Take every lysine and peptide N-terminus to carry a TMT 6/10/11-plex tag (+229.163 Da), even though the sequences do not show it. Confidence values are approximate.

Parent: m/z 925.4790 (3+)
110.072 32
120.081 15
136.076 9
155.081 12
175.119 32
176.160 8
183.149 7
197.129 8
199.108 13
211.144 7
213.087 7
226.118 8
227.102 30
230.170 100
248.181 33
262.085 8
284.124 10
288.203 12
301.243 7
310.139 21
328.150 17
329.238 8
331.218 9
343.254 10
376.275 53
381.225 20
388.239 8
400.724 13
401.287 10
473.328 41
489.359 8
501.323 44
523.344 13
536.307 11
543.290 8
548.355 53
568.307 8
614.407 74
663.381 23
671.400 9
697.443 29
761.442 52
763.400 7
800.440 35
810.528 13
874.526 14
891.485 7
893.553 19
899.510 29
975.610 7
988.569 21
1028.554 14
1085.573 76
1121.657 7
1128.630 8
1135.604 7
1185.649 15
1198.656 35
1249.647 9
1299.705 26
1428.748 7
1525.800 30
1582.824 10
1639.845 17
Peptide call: TGILM(ox)LNM(ox)GGPETLGEVHDFLLR [very high]
Elemental formula: C119[13C]4H201N30[15N]O37S2; Calculated monoisotopic mass: 2773.4346 Da; Matched intensity: 79%; Bond coverage: 22 of 22; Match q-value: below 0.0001; From protein: Ferrochelatase (FECH, A0A3Q2HXM8); Residues: 69-91; Neutral mass: 2773.415 Da
Identified fragments: 230.170 is intact tag, 1085.573 is y9, 614.407 is b4, 548.355 is y4, 761.442 is b5, 501.323 is b3, 473.328 is a3, 1198.656 is y10, 800.440 is y6, 175.119 is y1, 110.072 is imm. H, 1525.800 is y13, 227.102 is internal PE, 697.443 is b5-64, 899.510 is y7, 1299.705 is y11, 663.381 is y5, 310.139 is internal PET-18, 988.569 is b7, 328.150 is internal PET, 1639.845 is y15, 120.081 is imm. F, 1185.649 is b10-64, 874.526 is b6, 1028.554 is y8, 199.108 is internal PE-28, 810.528 is b6-64, 400.724 is y6^2, 288.203 is y2, 155.081 is internal GP, 401.287 is y3, 1582.824 is y14, 284.124 is internal GPE, 1249.647 is b10, 331.218 is b1, 388.239 is b2, 543.290 is y9^2, 1128.630 is b9-64, 262.085 is internal NM(ox), 763.400 is y13^2, 1428.748 is y12, 1135.604 is b8

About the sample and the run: The sample comes from Equus caballus. Experimental condition: strain: Warmblood; material: gluteus medius muscle; mixed groups: myofibrillar myopathy and control horses in one TMT10 set; extract: RIPA buffer protein extract, tryptic peptides. Proteins were subjected to digestion with trypsin. Tandem mass spectra were obtained on Q Exactive HF.